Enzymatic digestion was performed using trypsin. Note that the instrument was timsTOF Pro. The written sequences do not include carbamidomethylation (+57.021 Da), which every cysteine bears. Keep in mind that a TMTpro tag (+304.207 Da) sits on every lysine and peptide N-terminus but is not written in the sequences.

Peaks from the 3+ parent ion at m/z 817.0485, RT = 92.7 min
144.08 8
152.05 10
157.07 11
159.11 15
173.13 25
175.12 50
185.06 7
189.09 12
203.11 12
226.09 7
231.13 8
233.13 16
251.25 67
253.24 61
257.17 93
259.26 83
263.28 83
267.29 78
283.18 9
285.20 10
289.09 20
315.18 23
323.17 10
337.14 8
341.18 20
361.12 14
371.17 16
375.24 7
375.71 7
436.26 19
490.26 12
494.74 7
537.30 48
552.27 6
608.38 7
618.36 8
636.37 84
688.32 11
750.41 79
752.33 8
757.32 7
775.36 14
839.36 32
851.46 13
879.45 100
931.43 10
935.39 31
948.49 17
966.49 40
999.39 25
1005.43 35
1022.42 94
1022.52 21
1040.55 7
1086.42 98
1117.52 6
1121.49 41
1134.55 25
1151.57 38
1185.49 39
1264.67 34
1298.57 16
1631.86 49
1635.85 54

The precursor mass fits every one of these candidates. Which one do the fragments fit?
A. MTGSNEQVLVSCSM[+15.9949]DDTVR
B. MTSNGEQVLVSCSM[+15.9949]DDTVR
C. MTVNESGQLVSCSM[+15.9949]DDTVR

C. The number of matched b and y ions is 13 for A, 13 for B and 17 for C.

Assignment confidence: 0.99
Explained peaks: [(175.12, "y(1)"), (375.24, "y(3)"), (436.26, "b(1)"), (490.26, "y(4)"), (537.30, "b(2)"), (608.38, "a(3)"), (618.36, "b(3)-H2O"), (636.37, "b(3)"), (688.32, "y(6)-CH4SO"), (750.41, "b(4)"), (752.33, "y(6)"), (839.36, "y(7)"), (851.46, "a(5)"), (879.45, "b(5)"), (935.39, "y(8)-CH4SO"), (948.49, "b(6)-H2O"), (966.49, "b(6)"), (999.39, "y(8)"), (1022.42, "y(9)-CH4SO"), (1086.42, "y(9)"), (1121.49, "y(10)-CH4SO"), (1134.55, "b(8)-NH3"), (1151.57, "b(8)"), (1185.49, "y(10)"), (1264.67, "b(9)"), (1298.57, "y(11)")]